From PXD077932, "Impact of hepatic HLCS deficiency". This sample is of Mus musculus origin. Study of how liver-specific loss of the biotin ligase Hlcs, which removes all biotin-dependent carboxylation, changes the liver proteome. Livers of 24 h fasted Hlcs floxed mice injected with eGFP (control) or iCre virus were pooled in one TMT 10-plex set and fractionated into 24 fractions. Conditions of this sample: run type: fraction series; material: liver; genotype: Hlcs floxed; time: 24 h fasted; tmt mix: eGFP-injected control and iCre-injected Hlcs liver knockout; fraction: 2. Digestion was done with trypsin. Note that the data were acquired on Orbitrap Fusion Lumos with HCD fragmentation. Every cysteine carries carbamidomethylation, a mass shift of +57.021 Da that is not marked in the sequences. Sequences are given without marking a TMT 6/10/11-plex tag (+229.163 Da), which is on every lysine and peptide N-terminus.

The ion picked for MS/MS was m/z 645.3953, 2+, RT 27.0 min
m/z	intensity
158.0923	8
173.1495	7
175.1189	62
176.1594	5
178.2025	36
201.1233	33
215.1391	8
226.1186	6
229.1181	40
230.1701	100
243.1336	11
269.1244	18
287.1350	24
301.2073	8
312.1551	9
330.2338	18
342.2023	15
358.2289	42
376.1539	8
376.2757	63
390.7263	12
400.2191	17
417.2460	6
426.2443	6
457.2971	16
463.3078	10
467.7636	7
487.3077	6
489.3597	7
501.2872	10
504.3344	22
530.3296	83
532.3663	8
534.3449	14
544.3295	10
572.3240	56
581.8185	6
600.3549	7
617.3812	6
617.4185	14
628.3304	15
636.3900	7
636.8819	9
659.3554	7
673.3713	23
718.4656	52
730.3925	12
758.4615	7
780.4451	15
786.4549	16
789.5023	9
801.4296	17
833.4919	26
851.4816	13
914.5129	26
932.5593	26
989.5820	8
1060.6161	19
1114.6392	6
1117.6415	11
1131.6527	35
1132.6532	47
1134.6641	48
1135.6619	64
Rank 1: QVDTLQK [0.99]
Elemental formula: C51[13C]8H102N12[15N]2O17
Calculated monoisotopic mass: 1288.7756 Da
Precursor mass error: +0.3 ppm
Matched intensity: 40%
Bonds covered: 6 of 6
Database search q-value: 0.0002
Protein's organism: Mus musculus
Observed mass: 1288.776 Da
Order taken from the database: none
Annotated peaks: 230.1701 whole tag, 330.2338 a1, 358.2289 b1, 376.2757 y1, 417.2460 y5(2+), 457.2971 b2, 487.3077 y2-NH3, 504.3344 y2, 544.3295 a3, 572.3240 b3, 617.4185 y3, 636.3900 precursor-H2O(2+), 636.8819 precursor-NH3(2+), 673.3713 b4, 718.4656 y4, 758.4615 a5, 786.4549 b5, 833.4919 y5, 914.5129 b6, 932.5593 y6